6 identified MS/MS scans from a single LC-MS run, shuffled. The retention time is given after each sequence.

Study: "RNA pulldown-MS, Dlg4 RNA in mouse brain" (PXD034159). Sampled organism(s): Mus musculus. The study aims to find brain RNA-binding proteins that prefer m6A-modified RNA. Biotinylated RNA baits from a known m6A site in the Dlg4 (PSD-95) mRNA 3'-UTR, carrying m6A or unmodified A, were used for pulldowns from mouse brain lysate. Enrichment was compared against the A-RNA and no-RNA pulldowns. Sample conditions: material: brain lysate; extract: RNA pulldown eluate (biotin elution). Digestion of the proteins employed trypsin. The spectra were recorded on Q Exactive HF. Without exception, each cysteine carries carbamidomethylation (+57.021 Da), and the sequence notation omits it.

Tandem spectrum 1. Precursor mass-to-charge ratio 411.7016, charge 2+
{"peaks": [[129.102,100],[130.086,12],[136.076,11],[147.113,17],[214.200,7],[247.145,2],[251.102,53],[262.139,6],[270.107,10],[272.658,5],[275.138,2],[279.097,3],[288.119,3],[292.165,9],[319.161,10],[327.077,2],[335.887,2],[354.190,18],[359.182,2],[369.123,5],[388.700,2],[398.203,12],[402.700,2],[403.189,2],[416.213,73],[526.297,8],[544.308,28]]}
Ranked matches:
  DYKPGDK (confidence 99%)
Explained peaks:
129.102 y1-H2O
130.086 y1-NH3
136.076 Imm-Y
147.113 y1
251.102 a2
262.139 y2
270.107 int PGD
272.658 y5^2
279.097 b2
292.165 int YK
319.161 y3
354.190 y6^2
398.203 y4-H2O
402.700 p-H2O^2
403.189 p-NH3^2
416.213 y4
526.297 y5-H2O
544.308 y5
Eluted at 18.5 min

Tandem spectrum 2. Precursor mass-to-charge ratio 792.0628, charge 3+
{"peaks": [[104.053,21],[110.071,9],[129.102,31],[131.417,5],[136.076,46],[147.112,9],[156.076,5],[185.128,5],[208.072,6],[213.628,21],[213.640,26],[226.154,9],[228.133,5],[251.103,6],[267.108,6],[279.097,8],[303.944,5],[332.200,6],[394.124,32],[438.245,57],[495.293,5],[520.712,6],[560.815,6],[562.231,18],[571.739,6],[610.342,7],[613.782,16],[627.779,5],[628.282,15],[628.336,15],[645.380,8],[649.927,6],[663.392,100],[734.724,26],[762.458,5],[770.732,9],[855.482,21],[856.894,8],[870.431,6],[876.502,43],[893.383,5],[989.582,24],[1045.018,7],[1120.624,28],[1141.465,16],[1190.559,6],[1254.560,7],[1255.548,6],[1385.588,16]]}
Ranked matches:
  YDDLKEEM[+15.9949]TLMLNVPKPGHK (confidence 99%)
Explained peaks:
104.053 Imm-M
110.071 Imm-H
129.102 y1-H2O
136.076 Imm-Y
147.112 y1
226.154 int PK
228.133 int LN
251.103 a2
279.097 b2
332.200 y6^2
394.124 b3
438.245 y4
495.293 y9^2
520.712 b8^2
560.815 y10^2
562.231 b9-H2O^2
627.779 b10^2
663.392 y6
762.458 y7
770.732 p-CH4SO^3
870.431 y15^2
876.502 y8
893.383 b7
989.582 y9
1120.624 y10
1141.465 b9
1190.559 b10-CH4SO
1254.560 b10
1385.588 b11
Eluted at 58.0 min

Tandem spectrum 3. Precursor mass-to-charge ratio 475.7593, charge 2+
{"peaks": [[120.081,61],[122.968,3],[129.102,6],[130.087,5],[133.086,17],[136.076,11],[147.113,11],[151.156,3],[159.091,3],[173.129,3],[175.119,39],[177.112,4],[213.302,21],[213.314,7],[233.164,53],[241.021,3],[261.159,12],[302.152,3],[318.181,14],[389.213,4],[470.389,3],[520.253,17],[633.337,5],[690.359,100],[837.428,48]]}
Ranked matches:
  IFGLMVDR (confidence 99%)
Explained peaks:
120.081 Imm-F
175.119 y1
233.164 a2
261.159 b2
302.152 int GLM
318.181 b3
389.213 y3
520.253 y4
633.337 y5
690.359 y6
837.428 y7
Eluted at 67.2 min

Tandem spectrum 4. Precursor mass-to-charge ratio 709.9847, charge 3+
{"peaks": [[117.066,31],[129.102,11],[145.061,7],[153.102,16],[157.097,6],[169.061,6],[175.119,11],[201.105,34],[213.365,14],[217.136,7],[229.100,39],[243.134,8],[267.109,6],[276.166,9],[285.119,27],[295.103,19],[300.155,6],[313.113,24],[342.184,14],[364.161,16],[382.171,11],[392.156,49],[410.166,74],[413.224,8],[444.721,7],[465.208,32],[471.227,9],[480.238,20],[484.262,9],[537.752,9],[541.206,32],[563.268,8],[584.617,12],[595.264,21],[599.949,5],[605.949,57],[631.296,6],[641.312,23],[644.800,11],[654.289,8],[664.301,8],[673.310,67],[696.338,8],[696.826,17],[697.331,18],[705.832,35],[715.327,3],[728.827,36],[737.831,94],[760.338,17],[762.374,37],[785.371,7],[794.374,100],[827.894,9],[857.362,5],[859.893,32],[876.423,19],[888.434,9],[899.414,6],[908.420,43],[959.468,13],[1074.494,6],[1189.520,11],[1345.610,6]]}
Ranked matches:
  [-17.0265]-QGGSPMIEGVDDAKEM[+15.9949]AHTR (confidence 99%)
Explained peaks:
117.066 int GS-CO
129.102 int GV-CO
145.061 int GS
157.097 int GV
169.061 b2
175.119 y1
201.105 int PM-CO
229.100 int PM
243.134 int IE
276.166 y2
285.119 a4
295.103 b4-H2O
300.155 int IEG
313.113 b4
342.184 int PMI
382.171 a5
392.156 b5-H2O
410.166 b5
413.224 y3
444.721 y7^2
471.227 int PMIE
480.238 y8^2
484.262 y4
537.752 y9^2
541.206 b6
563.268 y10-CH4SO^2
595.264 y10^2
631.296 y5
641.312 y12-CH4SO^2
644.800 y11^2
654.289 b7
664.301 y12-H2O^2
673.310 y12^2
696.338 y6-CH4SO
705.832 y13-CH4SO^2
728.827 y13-H2O^2
737.831 y13^2
760.338 y6
762.374 y14-CH4SO^2
785.371 y14-H2O^2
794.374 y14^2
827.894 y15-CH4SO^2
859.893 y15^2
876.423 y16-CH4SO^2
888.434 y7
899.414 y16-H2O^2
908.420 y16^2
959.468 y8
1074.494 y9
1189.520 y10
1345.610 y12
Eluted at 46.4 min

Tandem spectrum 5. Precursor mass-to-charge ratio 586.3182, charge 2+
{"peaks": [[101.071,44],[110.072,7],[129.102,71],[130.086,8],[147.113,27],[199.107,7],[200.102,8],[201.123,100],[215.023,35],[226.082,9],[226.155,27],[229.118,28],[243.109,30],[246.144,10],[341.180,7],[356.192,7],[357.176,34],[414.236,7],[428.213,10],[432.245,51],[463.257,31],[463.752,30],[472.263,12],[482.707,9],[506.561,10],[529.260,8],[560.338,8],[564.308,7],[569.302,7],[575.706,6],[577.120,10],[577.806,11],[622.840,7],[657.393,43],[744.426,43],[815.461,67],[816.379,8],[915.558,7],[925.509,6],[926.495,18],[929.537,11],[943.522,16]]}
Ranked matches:
  DLQASPKPTSK (confidence 99%)
Explained peaks:
101.071 Imm-Q
129.102 y1-H2O
130.086 y1-NH3
147.113 y1
199.107 int PT
200.102 int QA
201.123 a2
226.155 int PK
229.118 b2
357.176 b3
414.236 y4-H2O
428.213 b4
432.245 y4
463.257 y9-H2O^2
463.752 y9-NH3^2
472.263 y9^2
560.338 y5
577.806 p-NH3^2
657.393 y6
744.426 y7
815.461 y8
925.509 y9-H2O
926.495 y9-NH3
943.522 y9
Eluted at 21.5 min

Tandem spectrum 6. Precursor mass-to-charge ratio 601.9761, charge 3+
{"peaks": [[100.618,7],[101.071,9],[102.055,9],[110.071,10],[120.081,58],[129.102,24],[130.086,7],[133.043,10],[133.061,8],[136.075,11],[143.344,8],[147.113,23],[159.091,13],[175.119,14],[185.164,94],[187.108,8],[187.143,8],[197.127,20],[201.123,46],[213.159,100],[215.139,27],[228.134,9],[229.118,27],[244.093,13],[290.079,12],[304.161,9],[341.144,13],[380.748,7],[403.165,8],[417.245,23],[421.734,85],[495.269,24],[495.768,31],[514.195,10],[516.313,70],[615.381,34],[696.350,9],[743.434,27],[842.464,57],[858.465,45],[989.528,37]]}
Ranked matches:
  EICELTSIDQVVLER (confidence 99%)
Explained peaks:
101.071 Imm-Q
102.055 a1
133.043 Imm-C(cam)
175.119 y1
215.139 a2
304.161 y2
403.165 b3
417.245 y3
514.195 b4-H2O
516.313 y4
615.381 y5
743.434 y6
858.465 y7
Eluted at 78.1 min